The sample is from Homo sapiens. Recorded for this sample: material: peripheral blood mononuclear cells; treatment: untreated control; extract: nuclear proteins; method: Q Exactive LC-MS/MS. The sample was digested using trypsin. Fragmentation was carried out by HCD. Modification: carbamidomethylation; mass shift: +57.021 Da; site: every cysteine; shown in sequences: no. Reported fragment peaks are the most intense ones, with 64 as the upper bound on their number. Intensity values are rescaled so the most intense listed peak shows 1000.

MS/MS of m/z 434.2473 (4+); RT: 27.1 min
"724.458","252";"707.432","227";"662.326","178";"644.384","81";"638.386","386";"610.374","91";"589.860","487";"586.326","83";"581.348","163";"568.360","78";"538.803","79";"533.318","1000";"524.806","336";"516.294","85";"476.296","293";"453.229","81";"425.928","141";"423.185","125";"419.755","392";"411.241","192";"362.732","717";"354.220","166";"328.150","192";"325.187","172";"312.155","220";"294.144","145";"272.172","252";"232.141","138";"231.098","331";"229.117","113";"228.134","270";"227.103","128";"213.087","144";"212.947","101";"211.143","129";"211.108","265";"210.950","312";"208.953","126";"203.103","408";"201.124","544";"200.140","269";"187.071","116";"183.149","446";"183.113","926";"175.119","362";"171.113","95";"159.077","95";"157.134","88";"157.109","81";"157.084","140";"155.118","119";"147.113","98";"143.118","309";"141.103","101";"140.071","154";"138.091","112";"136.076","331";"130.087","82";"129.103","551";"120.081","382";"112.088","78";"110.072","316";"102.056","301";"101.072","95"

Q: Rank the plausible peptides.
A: EVTEPLNLNPAKRPR [99%]

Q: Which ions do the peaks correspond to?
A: 175.119 = y1+; 272.172 = y2+; 724.458 = y6+; 362.732 = y6++; 419.755 = y7++; 476.296 = y8++; 533.318 = y9++; 589.860 = y10++; 638.386 = y11++; 425.928 = y11+++; 229.117 = b2+; 157.109 = y1-H2O+; 610.374 = y5-NH3+; 707.432 = y6-NH3+; 354.220 = y6-NH3++; 524.806 = y9-NH3++; 581.348 = y10-NH3++; 211.108 = b2-H2O+; 312.155 = b3-H2O+; 102.056 = a1+; 201.124 = a2+; 183.149 = int(PL-CO); 200.140 = int(AK); 203.103 = int(TE-CO); 211.143 = int(PL); 213.087 = int(TE-H2O); 227.103 = int(EP); 228.134 = int(LN); 231.098 = int(TE); 325.187 = int(PLN); 328.150 = int(TEP); 112.088 = imm(R-NH3)

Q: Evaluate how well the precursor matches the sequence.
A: That is an error of +1.0 ppm, since the calculated m/z is 434.2469.

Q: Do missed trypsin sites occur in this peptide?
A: Missed sites: 1, after K12.

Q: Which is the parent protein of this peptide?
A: N-acylneuraminate cytidylyltransferase (CMAS, Q8NFW8), residues 189 to 203.

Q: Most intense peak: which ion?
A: The ion at m/z 533.318 is y9++, corresponding to the last 9 residues (NLNPAKRPR), charge 2+.